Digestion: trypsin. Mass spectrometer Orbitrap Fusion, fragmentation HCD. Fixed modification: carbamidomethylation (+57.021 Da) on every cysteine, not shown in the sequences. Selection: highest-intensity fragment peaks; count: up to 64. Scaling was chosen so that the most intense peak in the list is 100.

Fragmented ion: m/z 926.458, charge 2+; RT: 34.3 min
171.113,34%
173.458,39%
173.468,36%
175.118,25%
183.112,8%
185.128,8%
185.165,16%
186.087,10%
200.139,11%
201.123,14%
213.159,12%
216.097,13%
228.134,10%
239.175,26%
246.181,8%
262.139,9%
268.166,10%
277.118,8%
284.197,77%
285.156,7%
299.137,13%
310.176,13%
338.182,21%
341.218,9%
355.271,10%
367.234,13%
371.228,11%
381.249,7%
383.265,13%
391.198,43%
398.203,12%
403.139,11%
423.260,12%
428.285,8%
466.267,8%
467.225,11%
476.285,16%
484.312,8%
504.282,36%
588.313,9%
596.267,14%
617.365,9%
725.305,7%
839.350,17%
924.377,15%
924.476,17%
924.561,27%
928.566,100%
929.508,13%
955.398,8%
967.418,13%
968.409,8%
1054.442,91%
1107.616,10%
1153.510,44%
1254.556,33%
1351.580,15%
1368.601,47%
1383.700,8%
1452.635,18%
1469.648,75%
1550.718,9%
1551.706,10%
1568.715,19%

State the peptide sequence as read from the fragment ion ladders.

The precursor sits at m/z 926.458 with charge 2+, so the neutral mass is 1850.901 Da.

From a start of water plus a proton (19.018), the y ions read from the C-terminal end:
y1 175.118: +156.100 = R
y2 338.182: +163.064 = Y
y3 467.225: +129.043 = E
y4 596.267: +129.042 = E
y5 725.305: +129.038 = E
y6 839.350: +114.045 = N
y7 967.418: +128.068 = Q
y8 1054.442: +87.024 = S
y9 1153.510: +99.068 = V
y10 1254.556: +101.046 = T
y11 1368.601: +114.045 = N
y12 1469.648: +101.047 = T
y13 1568.715: +99.067 = V
From the last y ion to the whole peptide (MH+): 283.19 = a gap (residues unknown)

b series, read from the N-terminus, starting from a proton (1.007):
b2 171.113: +170.106 = maybe A + V, or G + L/I; order not shown
b3 284.197: +113.084 = L/I
b4 383.265: +99.068 = V
b5 484.312: +101.047 = T

Together the steps give [gap 170.106]LVTNTVSQNEEEYR, with each open stretch written as its mass. L is written for L/I.

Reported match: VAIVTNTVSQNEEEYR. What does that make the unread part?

170.106 = VA (calculated 170.106)
Calculated mass 1850.901 Da; observed 1850.901 Da.

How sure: 0.99
Fragment assignments: 175.118 -> y1; 338.182 -> y2; 467.225 -> y3; 596.267 -> y4; 725.305 -> y5; 839.350 -> y6; 967.418 -> y7; 1054.442 -> y8; 1153.510 -> y9; 1254.556 -> y10; 1368.601 -> y11; 1469.648 -> y12; 1568.715 -> y13; 171.113 -> b2; 284.197 -> b3; 383.265 -> b4; 484.312 -> b5; 1351.580 -> y11-NH3; 1550.718 -> y13-H2O; 355.271 -> a4; 183.112 -> int(VT-H2O); 185.128 -> int(AI); 185.165 -> int(IV-CO); 201.123 -> int(VT); 213.159 -> int(IV); 216.097 -> int(TN)